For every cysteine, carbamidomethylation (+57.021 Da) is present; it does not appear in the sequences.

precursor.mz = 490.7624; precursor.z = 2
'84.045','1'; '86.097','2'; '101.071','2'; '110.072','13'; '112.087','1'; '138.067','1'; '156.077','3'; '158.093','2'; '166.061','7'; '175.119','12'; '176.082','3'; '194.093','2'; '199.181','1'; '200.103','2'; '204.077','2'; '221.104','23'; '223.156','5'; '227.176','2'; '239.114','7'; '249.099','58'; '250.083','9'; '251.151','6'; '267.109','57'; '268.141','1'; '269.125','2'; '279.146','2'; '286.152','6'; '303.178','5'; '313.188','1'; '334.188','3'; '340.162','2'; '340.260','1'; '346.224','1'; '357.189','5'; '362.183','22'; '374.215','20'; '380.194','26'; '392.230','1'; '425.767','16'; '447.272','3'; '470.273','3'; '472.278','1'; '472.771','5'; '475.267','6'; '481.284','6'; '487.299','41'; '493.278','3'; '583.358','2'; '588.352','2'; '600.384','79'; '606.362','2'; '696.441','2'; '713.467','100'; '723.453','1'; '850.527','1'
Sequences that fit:
- M(+15.99)LLIINTM(+15.99), high, 98%
Calculated mass: 979.5082 Da; Precursor error: +2.1 ppm; Explained intensity: 44%; Bond coverage: 4 of 7; Precursor neutral mass: 979.510 Da
Fragment annotation: 600.384: b5+; 249.099: y2-H2O+; 267.109: y2+; 487.299: b4+; 374.215: b3+; 227.176: internal-LL; 86.097: imm L/I; 340.260: internal-LLI; 346.224: a3+; 199.181: internal-LL-CO

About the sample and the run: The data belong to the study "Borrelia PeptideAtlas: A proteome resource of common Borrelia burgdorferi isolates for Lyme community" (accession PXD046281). The sample derives from Borreliella burgdorferi. Sample conditions: run type: fraction series; strain: B31-5A4; extract: total proteome, high pH reversed-phase fractionation; fraction: fraction 3.